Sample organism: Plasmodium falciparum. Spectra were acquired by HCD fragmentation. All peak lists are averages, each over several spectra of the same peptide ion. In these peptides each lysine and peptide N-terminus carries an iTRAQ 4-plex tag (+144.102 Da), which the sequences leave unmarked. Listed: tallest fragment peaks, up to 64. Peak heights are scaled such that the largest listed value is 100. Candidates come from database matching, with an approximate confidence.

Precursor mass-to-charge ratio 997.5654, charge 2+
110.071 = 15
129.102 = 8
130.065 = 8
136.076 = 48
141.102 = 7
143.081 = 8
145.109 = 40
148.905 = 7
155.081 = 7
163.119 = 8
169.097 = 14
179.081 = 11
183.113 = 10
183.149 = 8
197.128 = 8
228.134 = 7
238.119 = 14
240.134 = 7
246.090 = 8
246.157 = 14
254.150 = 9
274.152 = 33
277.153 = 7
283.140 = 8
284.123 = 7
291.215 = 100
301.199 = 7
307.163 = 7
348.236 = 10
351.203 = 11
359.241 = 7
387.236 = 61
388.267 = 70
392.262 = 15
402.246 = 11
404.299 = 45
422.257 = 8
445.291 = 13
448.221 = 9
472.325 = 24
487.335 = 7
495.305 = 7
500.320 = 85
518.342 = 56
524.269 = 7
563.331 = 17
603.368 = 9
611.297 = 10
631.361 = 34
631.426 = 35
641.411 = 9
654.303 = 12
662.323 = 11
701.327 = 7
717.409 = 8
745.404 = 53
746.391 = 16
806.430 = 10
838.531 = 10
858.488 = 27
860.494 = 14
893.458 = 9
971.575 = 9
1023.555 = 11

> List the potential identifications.
1) EILMNILYNDINIK 0.99

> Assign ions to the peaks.
y(1) 291.215, y(2) 404.299, y(3) 518.342, y(4) 631.426, y(6) 860.494, y(7) 1023.555, b(1) 274.152, b(2) 387.236, b(3) 500.320, b(4) 631.361, b(5) 745.404, b(6) 858.488, b(7) 971.575, a(1) 246.157, a(2) 359.241, a(3) 472.325, a(4) 603.368, a(5) 717.409, internal NI 228.134, internal MN 246.090, internal LY 277.153, Imm-Y 136.076, cleaved tag 145.109

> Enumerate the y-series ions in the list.
y1, y2, y3, y4, y6 and y7.

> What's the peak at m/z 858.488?
The ion b(6) gives the peak at m/z 858.488; it corresponds to the first 6 residues (EILMNI), charge 1+.

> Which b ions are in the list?
b1, b2, b3, b4, b5, b6 and b7.